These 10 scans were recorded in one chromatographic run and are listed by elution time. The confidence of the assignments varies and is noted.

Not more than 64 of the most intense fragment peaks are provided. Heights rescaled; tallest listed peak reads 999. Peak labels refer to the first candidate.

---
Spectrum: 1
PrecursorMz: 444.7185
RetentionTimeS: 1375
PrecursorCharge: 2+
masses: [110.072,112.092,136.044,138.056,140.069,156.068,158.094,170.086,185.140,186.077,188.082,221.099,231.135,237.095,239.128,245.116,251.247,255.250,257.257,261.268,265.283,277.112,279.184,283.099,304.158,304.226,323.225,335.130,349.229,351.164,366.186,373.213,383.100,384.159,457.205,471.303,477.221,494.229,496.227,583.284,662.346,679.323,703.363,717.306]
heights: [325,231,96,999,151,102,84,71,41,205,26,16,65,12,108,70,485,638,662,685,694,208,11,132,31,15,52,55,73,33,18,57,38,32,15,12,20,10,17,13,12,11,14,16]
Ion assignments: nothing assigned
Best match: no reliable match

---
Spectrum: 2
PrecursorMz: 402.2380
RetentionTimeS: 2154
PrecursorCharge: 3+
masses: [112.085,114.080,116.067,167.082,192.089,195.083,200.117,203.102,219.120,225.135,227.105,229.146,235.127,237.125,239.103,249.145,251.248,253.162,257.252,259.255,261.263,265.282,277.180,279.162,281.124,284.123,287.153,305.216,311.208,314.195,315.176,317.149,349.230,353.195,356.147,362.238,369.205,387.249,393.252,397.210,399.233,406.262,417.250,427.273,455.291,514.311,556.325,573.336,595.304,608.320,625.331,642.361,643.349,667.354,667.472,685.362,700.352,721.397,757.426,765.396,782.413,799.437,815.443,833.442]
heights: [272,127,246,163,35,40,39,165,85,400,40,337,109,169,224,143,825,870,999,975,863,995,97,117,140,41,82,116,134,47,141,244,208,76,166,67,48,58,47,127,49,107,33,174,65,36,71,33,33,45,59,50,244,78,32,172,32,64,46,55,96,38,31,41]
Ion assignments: nothing assigned
Best match: none found

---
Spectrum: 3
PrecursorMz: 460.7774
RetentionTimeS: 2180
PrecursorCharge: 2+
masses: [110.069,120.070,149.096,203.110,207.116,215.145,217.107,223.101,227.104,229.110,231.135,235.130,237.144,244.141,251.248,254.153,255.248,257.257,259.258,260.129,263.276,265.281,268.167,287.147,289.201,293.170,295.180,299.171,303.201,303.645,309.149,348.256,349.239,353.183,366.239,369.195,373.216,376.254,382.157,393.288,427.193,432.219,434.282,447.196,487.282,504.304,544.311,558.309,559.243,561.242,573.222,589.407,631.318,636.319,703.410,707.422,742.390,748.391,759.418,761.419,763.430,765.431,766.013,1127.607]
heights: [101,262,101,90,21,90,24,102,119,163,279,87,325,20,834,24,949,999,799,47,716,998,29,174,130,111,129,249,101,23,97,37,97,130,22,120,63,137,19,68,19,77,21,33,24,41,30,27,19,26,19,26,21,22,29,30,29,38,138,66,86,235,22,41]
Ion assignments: nothing assigned
Best match: no peptide assigned

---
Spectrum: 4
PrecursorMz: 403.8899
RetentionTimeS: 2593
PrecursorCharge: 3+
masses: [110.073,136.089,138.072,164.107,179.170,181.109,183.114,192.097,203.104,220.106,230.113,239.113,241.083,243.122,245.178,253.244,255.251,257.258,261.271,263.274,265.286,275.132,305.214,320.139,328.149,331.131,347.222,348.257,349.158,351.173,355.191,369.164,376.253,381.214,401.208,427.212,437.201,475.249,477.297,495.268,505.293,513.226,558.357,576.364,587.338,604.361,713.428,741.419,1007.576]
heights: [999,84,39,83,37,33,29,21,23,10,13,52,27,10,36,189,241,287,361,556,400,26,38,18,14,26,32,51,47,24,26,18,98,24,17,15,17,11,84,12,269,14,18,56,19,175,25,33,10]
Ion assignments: nothing assigned
Best match: no confident match

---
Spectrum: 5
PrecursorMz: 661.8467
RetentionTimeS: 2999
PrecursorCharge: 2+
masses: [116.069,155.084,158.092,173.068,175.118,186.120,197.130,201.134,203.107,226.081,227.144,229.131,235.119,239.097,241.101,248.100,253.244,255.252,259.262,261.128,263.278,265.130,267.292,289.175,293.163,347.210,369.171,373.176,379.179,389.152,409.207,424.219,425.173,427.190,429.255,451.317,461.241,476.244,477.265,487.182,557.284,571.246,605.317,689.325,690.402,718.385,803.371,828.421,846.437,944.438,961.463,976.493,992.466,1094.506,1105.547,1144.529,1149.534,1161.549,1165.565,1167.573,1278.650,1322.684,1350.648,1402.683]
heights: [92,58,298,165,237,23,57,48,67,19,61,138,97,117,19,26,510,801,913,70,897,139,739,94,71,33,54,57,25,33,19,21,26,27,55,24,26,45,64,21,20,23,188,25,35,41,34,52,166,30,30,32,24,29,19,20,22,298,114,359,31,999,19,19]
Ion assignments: {"158.09": "y1-NH3", "175.12": "y1", "605.32": "b3", "846.44": "y7", "229.13": "y2-NH3", "477.27": "b2", "828.42": "y7-H2O", "476.24": "y4", "718.39": "y6", "347.21": "y3", "976.49": "b6", "961.46": "y8", "944.44": "y8-NH3"}
Best match: [TMTpro]-GDQLEETAR (80%)

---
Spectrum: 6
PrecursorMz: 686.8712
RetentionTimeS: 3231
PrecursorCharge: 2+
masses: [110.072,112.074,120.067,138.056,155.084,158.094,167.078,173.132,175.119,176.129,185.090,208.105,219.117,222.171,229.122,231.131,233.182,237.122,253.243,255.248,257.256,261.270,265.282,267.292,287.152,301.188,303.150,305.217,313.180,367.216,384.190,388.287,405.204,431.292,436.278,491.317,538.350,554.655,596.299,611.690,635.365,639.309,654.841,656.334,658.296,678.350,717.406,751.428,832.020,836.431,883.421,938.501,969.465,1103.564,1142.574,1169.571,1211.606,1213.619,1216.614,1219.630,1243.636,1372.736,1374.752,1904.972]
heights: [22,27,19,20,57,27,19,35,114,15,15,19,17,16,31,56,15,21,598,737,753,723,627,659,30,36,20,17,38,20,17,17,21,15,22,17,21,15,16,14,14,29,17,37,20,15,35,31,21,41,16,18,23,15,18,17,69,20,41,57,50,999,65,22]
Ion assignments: {"1372.74": "p", "175.12": "y1", "656.33": "y6", "717.41": "b4", "639.31": "y6-NH3", "158.09": "y1-NH3", "969.47": "y9", "491.32": "b2", "384.19": "y3-NH3", "305.22": "whole tag", "678.35": "p-NH3++"}
Best match: [TMTpro]-VSPEPTGPER (55%)

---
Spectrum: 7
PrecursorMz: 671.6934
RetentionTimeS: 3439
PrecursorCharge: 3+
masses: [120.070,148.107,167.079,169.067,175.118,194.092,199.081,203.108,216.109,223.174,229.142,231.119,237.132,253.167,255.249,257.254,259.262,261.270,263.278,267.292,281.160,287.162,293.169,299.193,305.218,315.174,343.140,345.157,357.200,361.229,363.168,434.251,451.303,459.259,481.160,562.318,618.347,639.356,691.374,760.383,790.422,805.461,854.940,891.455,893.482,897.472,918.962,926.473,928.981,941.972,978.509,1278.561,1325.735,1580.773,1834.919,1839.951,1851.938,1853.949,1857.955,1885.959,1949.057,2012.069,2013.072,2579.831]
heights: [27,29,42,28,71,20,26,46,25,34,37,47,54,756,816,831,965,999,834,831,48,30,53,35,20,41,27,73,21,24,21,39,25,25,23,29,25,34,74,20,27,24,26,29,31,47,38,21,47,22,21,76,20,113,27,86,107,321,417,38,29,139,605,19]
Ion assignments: nothing assigned
Best match: no peptide assigned

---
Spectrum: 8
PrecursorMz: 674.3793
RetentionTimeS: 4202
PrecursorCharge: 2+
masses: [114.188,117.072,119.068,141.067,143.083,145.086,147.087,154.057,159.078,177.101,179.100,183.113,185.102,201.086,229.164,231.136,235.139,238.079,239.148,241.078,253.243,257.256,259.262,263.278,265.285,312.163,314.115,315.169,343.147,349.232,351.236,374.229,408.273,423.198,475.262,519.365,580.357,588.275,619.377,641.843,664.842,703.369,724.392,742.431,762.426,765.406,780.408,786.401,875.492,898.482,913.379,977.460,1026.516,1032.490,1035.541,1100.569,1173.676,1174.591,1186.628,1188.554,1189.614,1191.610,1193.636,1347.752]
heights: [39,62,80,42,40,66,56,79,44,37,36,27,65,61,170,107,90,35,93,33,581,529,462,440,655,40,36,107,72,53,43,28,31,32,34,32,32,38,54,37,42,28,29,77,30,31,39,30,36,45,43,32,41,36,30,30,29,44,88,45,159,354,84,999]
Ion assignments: nothing assigned
Best match: unidentified

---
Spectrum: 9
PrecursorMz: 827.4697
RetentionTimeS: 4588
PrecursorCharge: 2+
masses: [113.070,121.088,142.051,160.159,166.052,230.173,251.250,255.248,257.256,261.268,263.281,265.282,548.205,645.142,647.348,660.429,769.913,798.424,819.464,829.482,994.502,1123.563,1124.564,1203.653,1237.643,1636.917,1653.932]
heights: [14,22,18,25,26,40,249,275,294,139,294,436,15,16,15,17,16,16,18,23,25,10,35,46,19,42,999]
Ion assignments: {"1653.93": "p", "994.50": "y6", "660.43": "b3", "1123.56": "y7"}
Best match: [TMTpro]-IIENGENEK[TMTpro] (45%)

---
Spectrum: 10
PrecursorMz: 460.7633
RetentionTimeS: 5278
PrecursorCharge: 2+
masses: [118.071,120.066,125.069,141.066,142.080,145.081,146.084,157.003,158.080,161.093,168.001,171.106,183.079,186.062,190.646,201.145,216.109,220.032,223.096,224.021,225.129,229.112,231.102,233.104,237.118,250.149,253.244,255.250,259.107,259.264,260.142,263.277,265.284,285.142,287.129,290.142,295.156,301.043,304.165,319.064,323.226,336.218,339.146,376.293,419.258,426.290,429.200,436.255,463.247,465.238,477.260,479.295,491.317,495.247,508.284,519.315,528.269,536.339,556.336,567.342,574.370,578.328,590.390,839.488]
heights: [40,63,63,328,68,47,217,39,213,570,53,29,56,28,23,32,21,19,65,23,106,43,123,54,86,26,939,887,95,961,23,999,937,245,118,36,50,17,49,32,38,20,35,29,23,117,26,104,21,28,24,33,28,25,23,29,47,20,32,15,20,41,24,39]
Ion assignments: nothing assigned
Best match: none found

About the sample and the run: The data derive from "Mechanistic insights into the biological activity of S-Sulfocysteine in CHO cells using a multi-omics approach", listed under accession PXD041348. The sample originates from Cricetulus griseus. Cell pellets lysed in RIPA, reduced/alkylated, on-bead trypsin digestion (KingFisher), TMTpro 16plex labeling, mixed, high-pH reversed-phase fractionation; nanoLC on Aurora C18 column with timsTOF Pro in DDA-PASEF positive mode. Recorded for this sample: run type: fraction series; strain: CHO-K1 GS; material: cells; extract: tryptic peptides, high pH reversed-phase fraction; fraction: fraction 1. The proteins underwent trypsin digestion. Run on timsTOF Pro.